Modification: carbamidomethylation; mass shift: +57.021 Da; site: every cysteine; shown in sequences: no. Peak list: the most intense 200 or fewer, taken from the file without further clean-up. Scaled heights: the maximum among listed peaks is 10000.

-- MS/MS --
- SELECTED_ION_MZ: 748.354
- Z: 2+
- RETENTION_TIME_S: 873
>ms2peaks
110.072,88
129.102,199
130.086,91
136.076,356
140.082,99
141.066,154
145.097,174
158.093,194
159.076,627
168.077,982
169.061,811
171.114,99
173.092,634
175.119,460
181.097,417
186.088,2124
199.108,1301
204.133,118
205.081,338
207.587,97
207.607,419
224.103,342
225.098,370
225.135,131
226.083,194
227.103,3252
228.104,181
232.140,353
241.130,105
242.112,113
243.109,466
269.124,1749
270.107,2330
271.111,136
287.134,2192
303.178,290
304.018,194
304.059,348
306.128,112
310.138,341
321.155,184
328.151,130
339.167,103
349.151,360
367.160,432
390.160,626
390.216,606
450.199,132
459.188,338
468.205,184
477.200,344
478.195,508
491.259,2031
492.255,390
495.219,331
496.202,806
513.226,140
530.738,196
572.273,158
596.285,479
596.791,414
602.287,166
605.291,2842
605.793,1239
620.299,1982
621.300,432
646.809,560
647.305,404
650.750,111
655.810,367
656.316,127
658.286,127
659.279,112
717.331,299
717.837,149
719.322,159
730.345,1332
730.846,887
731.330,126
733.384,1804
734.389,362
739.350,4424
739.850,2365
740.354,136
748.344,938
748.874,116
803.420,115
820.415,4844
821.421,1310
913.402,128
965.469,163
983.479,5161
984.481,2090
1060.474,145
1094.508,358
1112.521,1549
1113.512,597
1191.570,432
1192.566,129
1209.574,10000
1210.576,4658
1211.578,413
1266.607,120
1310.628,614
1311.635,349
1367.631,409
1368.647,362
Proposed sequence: QGTPEYSLETSAGR
Assignment confidence: 0.99
Calculated monoisotopic mass: 1494.6951 Da | Explained intensity: 84% | Bonds covered: 12 of 13 | Source protein: Homeobox protein Hox-B9 (HOXB9, P17482) | Position in protein: 131-144 | Stretches of unproven order: T10-S11
Identified fragments: immonium Y (136.08) | internal GT-H2O (141.07) | a2 (158.09) | internal GT (159.08) | b2-H2O (168.08) | b2-NH3 (169.06) | internal TP-CO (171.11) | y1 (175.12) | internal TP-H2O (181.10) | b2 (186.09) | internal TP (199.11) | internal PE (227.10) | internal PE isotope (228.10) | y2 (232.14) | b3-H2O (269.12) | b3-NH3 (270.11) | b3-NH3 isotope (271.11) | b3 (287.13) | y3 (303.18) | internal TPE-H2O (310.14) | internal TPE (328.15) | b4-NH3 (367.16) | internal PEYS (477.20) | y5 (491.26) | b5-H2O (495.22) | b5-NH3 (496.20) | b5 (513.23) | y11-H2O++ (596.29) | y11-H2O++ isotope (596.79) | y6-H2O (602.29) | y11++ (605.29) | y11++ isotope (605.79) | y6 (620.30) | y6 isotope (621.30) | y12-H2O++ (646.81) | y12-H2O++ isotope (647.31) | y12++ (655.81) | y12++ isotope (656.32) | b6-H2O (658.29) | internal PEYSLE (719.32) | y7 (733.38) | y7 isotope (734.39) | prec-H2O++ (739.35) | prec-H2O++ isotope (739.85) | prec-H2O++ 2nd isotope (740.35) | y8 (820.42) | y8 isotope (821.42) | y9-H2O (965.47) | y9 (983.48) | y9 isotope (984.48) | y10-H2O (1094.51) | y10 (1112.52) | y11-H2O (1191.57) | y11-H2O isotope (1192.57) | y11 (1209.57) | y11 isotope (1210.58) | y11 2nd isotope (1211.58) | y12 (1310.63) | y12 isotope (1311.64) | y13 (1367.63)

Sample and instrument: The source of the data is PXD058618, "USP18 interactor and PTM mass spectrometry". The sample was sourced from Homo sapiens. The study asks which features make USP18 specific for deconjugating ISG15, by comparison with its inactive paralog USP41. For mass spectrometry, USP18 was expressed in HEK293T cells, pulled down by FLAG immunoprecipitation (with FLAG-tagged ISG15), and the USP18 gel band was analysed for interactors and post-translational modifications against a control pulldown. Conditions of this sample: strain: HEK293T; material: cells (immunoprecipitate gel band); extract: anti-FLAG immunoprecipitation. Proteolytic enzyme: trypsin. Precursors were fragmented using HCD; instrument: Q Exactive HF.